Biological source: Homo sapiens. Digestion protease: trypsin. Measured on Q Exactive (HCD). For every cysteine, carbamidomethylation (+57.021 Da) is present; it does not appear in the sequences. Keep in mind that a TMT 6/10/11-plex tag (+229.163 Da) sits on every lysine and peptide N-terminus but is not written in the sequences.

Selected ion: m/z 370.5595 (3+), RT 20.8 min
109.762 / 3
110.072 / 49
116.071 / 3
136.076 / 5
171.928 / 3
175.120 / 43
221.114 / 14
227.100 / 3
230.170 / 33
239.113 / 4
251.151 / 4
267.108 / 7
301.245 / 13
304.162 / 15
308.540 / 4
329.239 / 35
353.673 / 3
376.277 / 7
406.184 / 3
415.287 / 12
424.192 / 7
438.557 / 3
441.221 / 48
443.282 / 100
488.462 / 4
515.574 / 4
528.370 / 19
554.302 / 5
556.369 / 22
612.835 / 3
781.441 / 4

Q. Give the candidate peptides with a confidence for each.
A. VNLLHER, probability 0.99

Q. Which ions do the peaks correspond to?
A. H immonium 110.072 | y(1)+ 175.120 | y(3)++ 221.114 | whole tag 230.170 | internal HE-CO 239.113 | internal LH 251.151 | internal HE 267.108 | a(1)+ 301.245 | y(2)+ 304.162 | b(1)+ 329.239 | a(2)+ 415.287 | y(3)-NH3+ 424.192 | y(3)+ 441.221 | b(2)+ 443.282 | a(3)+ 528.370 | y(4)+ 554.302 | b(3)+ 556.369 | y(6)+ 781.441